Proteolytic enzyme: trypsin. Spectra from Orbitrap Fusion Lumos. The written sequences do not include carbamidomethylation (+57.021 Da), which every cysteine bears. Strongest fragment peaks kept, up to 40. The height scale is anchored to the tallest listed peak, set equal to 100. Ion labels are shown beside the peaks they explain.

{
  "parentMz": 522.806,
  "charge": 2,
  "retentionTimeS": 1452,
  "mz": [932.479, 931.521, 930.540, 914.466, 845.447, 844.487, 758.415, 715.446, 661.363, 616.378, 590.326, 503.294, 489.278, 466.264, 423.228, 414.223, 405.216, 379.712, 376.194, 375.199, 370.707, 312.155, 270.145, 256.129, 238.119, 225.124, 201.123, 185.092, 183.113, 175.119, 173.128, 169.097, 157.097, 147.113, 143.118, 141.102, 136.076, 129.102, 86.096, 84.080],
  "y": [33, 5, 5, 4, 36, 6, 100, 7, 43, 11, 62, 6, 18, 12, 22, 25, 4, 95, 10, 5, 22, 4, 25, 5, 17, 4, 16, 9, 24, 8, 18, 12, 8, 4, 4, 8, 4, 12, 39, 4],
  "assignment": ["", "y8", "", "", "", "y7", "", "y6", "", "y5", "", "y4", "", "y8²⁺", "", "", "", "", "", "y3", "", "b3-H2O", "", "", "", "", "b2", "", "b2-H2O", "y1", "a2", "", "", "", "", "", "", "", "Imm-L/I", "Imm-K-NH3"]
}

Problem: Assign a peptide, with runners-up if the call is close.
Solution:
#1 LSEVLKAER	very strong, 99%
Probably co-isolated: LSSPATLNSR [z=2] - y3 376.19, y4 489.28, y5 590.33, y6 661.36, y7 758.42, y8 845.45, y9 932.48